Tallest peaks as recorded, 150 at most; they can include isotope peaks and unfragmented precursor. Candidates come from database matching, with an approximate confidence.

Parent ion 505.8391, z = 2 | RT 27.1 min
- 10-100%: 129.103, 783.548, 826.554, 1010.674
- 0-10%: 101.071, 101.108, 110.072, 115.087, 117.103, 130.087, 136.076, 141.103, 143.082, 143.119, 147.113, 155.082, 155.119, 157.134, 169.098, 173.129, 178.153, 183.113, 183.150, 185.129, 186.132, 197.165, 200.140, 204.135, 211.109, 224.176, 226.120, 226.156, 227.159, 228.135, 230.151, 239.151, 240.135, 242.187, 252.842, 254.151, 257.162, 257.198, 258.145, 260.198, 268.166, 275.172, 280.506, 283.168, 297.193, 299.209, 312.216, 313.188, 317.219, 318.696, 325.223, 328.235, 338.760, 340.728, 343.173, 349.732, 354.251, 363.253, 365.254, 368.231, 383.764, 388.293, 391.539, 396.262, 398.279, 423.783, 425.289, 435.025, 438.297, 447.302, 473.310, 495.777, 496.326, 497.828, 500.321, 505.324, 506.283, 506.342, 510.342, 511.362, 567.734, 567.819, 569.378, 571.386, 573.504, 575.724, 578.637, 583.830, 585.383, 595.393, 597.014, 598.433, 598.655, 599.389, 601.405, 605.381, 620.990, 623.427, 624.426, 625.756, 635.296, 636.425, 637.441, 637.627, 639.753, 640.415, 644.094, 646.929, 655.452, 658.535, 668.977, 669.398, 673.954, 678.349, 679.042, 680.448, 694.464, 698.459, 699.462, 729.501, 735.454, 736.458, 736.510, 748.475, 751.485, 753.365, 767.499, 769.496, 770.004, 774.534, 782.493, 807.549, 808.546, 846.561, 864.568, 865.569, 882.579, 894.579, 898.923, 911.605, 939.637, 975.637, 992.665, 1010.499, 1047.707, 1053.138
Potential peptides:
#1 ALPKKGVLGK (0.99)
Mods: none; Elemental formula: C47H87N13O11; Calculated monoisotopic mass: 1009.6648 Da; Error: -1.1 ppm; Intensity explained: 67%; Bonds covered: 9 of 9; From protein: Myb-binding protein 1A (MYBBP1A, Q9BQG0)
Fragment ions:
101.11 → Imm-K
129.10 → y1-H2O+
130.09 → y1-NH3+
147.11 → y1+
157.13 → a2+
185.13 → b2+
186.13 → b2+ isotope
204.14 → y2+
299.21 → y3-H2O+
317.22 → y3+
354.25 → internal PKK
365.25 → y7++
398.28 → y4-H2O+
423.78 → b9-H2O++
473.31 → y5+
510.34 → internal PKKGV
595.39 → b6+
601.41 → y6+
623.43 → internal PKKGVL
624.43 → internal PKKGVL isotope
694.46 → b7+
729.50 → y7+
807.55 → b8+
826.55 → y8+
846.56 → b9-H2O+
864.57 → b9+
865.57 → b9+ isotope
939.64 → y9+
1010.67 → parent+

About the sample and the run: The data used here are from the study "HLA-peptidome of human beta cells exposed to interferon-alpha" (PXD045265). Sample species: Homo sapiens. Immunopeptidomics of the human ECN90 beta-cell line, resting or exposed to interferon-alpha, to see how the cytokine changes the HLA class I peptide repertoire. Only interferon-alpha-treated runs are present in this subset, with biological replicates split into odd and even HPLC fractions. Digestion: none; peptides measured without protease treatment. Instrument of acquisition: Q Exactive HF.